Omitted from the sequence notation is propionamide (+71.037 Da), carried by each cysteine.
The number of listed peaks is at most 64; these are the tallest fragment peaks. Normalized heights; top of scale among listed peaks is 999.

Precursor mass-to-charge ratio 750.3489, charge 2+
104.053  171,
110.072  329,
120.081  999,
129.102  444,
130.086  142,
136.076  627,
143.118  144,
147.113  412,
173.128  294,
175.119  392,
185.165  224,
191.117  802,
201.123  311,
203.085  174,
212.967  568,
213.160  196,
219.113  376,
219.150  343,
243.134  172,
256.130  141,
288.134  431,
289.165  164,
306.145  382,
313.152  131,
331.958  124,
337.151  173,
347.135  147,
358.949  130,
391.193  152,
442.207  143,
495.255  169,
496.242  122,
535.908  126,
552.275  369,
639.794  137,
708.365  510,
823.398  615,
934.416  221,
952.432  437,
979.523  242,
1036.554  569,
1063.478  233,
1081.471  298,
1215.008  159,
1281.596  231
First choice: AFSLEEN[Deamidated]GVGSNFK
Posterior probability: 99%
Modified residues: deamidation on N7 | Chemical formula: C66H98N16O24 | Calculated mass: 1498.6940 Da | Precursor mass error: -7.2 ppm | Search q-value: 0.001 | Protein: Dedicator of cytokinesis 8 (DOCK8, E1BNA6) | Residues: 479-492 | Observed mass: 1498.683 Da
Matched peaks: 120.081 = immonium F | 129.102 = y1-H2O | 130.086 = y1-NH3 | 147.113 = y1 | 173.128 = internal SL-CO | 191.117 = a2 | 201.123 = internal SL | 219.113 = b2 | 243.134 = internal LE | 288.134 = b3-H2O | 306.145 = b3 | 391.193 = y3-NH3 | 495.255 = y4 | 552.275 = y5 | 708.365 = y7 | 823.398 = y8 | 934.416 = y9-H2O | 952.432 = y9 | 1063.478 = y10-H2O | 1081.471 = y10 | 1281.596 = y12

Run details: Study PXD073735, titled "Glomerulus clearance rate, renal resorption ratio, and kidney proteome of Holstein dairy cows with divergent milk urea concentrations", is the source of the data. Sample source (organism): Bos taurus. Sample details: strain: German Holstein; material: kidney cortex and medulla; medium: total mixed ration, 15% crude protein. Proteolytic enzyme: trypsin. Which instrument? Q Exactive HF.